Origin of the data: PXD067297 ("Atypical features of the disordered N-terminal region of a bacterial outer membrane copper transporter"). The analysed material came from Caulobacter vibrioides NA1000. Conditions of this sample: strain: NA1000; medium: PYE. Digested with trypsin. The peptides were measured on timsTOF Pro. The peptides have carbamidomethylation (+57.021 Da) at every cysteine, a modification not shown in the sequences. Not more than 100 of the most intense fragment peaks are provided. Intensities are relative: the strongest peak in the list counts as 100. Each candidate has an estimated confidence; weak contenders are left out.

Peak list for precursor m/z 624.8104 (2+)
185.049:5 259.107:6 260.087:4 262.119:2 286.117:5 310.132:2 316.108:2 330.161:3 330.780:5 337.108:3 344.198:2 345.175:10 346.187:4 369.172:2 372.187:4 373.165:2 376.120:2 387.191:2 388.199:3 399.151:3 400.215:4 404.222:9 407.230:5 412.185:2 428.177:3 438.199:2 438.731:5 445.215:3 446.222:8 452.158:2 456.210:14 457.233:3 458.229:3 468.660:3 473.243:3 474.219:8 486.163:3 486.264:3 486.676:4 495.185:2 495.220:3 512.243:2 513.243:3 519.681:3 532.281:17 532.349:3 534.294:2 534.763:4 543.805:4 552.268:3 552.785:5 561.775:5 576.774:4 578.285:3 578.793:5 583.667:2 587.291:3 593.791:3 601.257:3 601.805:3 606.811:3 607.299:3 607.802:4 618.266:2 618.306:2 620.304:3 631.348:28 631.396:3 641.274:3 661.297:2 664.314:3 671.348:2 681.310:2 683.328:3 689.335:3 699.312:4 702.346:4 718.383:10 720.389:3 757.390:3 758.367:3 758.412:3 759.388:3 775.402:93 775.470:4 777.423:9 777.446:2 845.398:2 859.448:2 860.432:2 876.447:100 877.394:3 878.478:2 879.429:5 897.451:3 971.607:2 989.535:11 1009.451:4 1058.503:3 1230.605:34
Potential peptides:
1) GSN(+0.98)LTGSVQTQR | 99%
Modifications: deamidation on N3; Calculated mass: 1247.6106 Da; Precursor error: -3.5 ppm; Explained intensity: 56%; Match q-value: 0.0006; Protein: Beta-barrel porin type 2 (CCNA_00162, A0A0H3C3X1); Protein's organism: Caulobacter vibrioides; Neutral mass: 1247.606 Da; Residues whose order the peaks leave open: G1-S2, T10-R12
Peak annotations:
y3+	404.222
y4+	532.281
y5+	631.348
y6+	718.383
y7+	775.402
y8+	876.447
y8++	438.731
y9+	989.535
y10++	552.785
b3+	260.087
b4+	373.165
b5+	474.219
b7+	618.266
b9+	845.398
y3-NH3+	387.191
y7-H2O+	757.390
y7-NH3+	758.367
y9-H2O++	486.264
y11-H2O++	587.291
b5-H2O+	456.210
a4+	345.175
a5+	446.222
GSVQ internal	372.187